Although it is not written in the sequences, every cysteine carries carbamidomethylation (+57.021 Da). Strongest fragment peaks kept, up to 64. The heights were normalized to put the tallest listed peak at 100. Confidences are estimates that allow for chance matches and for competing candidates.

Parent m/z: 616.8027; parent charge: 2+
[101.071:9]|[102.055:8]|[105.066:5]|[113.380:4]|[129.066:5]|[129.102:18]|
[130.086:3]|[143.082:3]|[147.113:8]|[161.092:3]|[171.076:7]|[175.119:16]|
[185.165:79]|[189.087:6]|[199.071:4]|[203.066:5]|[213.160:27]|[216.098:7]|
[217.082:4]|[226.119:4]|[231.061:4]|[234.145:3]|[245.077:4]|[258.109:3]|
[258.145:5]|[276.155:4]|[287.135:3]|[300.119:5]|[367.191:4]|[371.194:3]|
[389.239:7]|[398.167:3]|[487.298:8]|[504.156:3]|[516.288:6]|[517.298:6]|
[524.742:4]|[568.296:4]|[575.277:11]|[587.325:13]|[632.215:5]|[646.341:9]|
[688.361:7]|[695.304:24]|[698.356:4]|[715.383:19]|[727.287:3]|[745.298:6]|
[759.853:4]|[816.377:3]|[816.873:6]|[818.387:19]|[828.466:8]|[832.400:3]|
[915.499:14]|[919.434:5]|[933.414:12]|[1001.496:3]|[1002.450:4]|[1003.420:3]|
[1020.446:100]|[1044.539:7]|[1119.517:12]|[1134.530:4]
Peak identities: 1020.446 y9; 185.165 a2; 213.160 b2; 818.387 y7; 129.102 y1-H2O; 1119.517 y10; 933.414 y8; 646.341 y5; 101.071 imm Q; 147.113 y1; 102.055 imm E; 389.239 y3; 517.298 y4; 258.145 y2-H2O; 203.066 SN(+0.98) internal; 217.082 DE-CO internal; 245.077 DE internal; 276.155 y2; 258.109 EQ internal; 371.194 EQL internal; 1003.420 y9-NH3; 130.086 y1-NH3
Best hit: IVSN(+0.98)GDEQLEK
Reliability: 0.99
Mods: deamidation on N4
Elemental formula: C51H85N13O22
Theoretical neutral mass: 1231.5932 Da
Explained intensity: 57%
Backbone bonds with an ion: 9 of 10
Protein match: Rab GTPase-activating protein 1-like (RABGAP1L, Q5R372)
Protein positions: 47-57
Species: Homo sapiens
Precursor neutral mass: 1231.591 Da
Stretches of unproven order: G5-D6

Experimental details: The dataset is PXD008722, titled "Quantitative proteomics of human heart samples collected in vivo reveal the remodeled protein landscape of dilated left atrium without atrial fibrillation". Organism(s): Homo sapiens. Experimental condition: material: right atrium biopsy; clinical group: mitral valve regurgitation; fraction: 5. enzyme=trypsin. Acquisition: HCD on Q Exactive.